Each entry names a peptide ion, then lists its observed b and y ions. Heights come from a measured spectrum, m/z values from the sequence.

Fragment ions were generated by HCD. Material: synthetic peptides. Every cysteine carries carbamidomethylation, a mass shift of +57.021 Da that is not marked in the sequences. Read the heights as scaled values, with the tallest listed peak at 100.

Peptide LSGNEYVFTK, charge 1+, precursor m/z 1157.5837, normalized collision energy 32
<peaks>
147.1128  9 y1
248.1605  29 y2
372.1878  22 b4
395.2289  100 y3
494.2973  93 y4
501.2303  30 b5
657.3607  56 y5
664.2937  38 b6
763.3621  41 b7
786.4033  16 y6
910.4305  17 b8
957.4677  27 y8
</peaks>

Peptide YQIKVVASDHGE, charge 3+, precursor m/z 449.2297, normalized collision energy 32
<peaks>
148.0604  23 y1
205.0819  6 y2
272.6035  2 y5 2+
292.1292  61 b2
316.6920  3 b5 2+
342.1408  51 y3
405.2133  19 b3
457.1678  15 y4
471.2380  20 y9 2+
527.7800  3 y10 2+
533.3082  9 b4
544.1998  53 y5
591.8093  4 y11 2+
615.2369  100 y6
632.3766  30 b5
714.3053  63 y7
731.4450  3 b6
813.3737  41 y8
941.4687  14 y9
</peaks>

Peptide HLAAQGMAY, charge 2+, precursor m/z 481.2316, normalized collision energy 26
<peaks>
182.0812  99 y1
251.1503  6 b2
253.1183  56 y2
261.1452  4 b5 2+
289.6559  19 b6 2+
322.1874  3 b3
355.1761  10 b7 2+
384.1588  1 y3
390.6947  4 b8 2+
393.2245  6 b4
521.2831  11 b5
578.3045  94 b6
709.3450  100 b7
780.3821  81 b8
</peaks>

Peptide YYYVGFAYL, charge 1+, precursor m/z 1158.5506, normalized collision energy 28
<peaks>
295.1652  27 y2
327.1339  100 b2
366.2024  6 y3
490.1973  93 b3
513.2708  4 y4
570.2922  4 y5
589.2657  12 b4
646.2871  14 b5
669.3607  10 y6
793.3555  19 b6
832.4240  5 y7
864.3926  30 b7
1027.4561  6 b8
</peaks>